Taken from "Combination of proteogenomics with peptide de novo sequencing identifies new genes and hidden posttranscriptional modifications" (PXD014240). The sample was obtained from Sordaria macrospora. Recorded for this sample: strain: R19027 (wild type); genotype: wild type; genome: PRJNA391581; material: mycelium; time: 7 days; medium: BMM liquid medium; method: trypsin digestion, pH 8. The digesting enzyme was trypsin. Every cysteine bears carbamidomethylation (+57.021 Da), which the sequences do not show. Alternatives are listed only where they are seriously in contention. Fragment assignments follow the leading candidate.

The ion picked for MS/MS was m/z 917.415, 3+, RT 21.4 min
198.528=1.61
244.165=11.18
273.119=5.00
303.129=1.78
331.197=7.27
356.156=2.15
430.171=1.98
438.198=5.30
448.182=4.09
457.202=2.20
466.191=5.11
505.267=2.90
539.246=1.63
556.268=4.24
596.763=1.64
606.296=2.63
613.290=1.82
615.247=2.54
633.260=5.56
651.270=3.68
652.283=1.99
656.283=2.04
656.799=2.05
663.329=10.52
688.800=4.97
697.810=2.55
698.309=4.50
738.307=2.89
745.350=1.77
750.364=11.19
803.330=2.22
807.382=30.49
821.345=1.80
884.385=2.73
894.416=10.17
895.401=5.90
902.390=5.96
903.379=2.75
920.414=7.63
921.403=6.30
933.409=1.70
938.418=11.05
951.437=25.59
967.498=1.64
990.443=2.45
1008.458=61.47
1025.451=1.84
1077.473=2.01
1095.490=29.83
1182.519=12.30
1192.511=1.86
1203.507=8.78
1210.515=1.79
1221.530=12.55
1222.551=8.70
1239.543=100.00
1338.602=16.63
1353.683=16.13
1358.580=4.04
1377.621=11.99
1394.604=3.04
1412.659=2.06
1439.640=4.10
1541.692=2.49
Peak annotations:
| m/z | ion |
|---|---|
| 244.165 | y2 |
| 331.197 | y3 |
| 505.267 | y5 |
| 663.329 | y7 |
| 750.364 | y8 |
| 807.382 | y9 |
| 894.416 | y10 |
| 951.437 | y11 |
| 1008.458 | y12 |
| 1095.490 | y13 |
| 1182.519 | y14 |
| 1239.543 | y15 |
| 1338.602 | y16 |
| 303.129 | b4 |
| 466.191 | b5 |
| 651.270 | b7 |
| 738.307 | b8 |
| 938.418 | b10 |
| 1025.451 | b11 |
| 990.443 | y12-18 |
| 1077.473 | y13-18 |
| 539.246 | y13-18(2+) |
| 1221.530 | y15-18 |
| 448.182 | b5-18 |
| 633.260 | b7-18 |
| 821.345 | b9-18 |
| 920.414 | b10-18 |
| 921.403 | b10-17 |
| 1192.511 | b13-18 |
| 1394.604 | b15-18 |
| 438.198 | a5 |
| 273.119 | internal GQS |
Peptide call: STGGYGQSTVSGQTTVGSSGGSGSGTSSSPK 99%
Modifications: none
Molecular formula: C108H176N34O50
Theoretical neutral mass: 2749.2275 Da
Matched intensity: 77%
Source protein: Uncharacterized protein (SMACR_08786, A0A8S8ZN36)
Protein positions: 36-66